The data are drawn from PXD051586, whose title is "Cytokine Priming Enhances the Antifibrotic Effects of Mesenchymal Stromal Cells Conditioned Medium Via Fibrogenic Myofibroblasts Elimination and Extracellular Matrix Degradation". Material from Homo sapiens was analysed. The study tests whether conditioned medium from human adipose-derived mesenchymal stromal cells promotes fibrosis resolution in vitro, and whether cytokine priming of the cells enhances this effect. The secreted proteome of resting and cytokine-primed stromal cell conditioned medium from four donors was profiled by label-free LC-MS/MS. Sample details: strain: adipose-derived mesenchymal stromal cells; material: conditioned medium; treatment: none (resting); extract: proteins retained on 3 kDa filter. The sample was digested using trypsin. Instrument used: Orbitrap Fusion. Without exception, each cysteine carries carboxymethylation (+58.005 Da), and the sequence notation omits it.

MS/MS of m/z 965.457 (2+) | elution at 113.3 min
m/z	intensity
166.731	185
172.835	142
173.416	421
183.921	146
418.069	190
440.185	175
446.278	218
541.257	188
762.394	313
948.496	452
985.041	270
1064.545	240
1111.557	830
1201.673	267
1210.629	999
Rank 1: CVTDSGVVYSVGMQWLK - 90%
Modifications: only the fixed ones
Intensity explained: 56%
Backbone bonds with an ion: 5 of 16
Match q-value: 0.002
Residues whose order the peaks leave open: C1-V7, S10-V11, G12-Q14, W15-K17
Annotation:
446.278 y3
762.394 y6
948.496 y8
1111.557 y9
1210.629 y10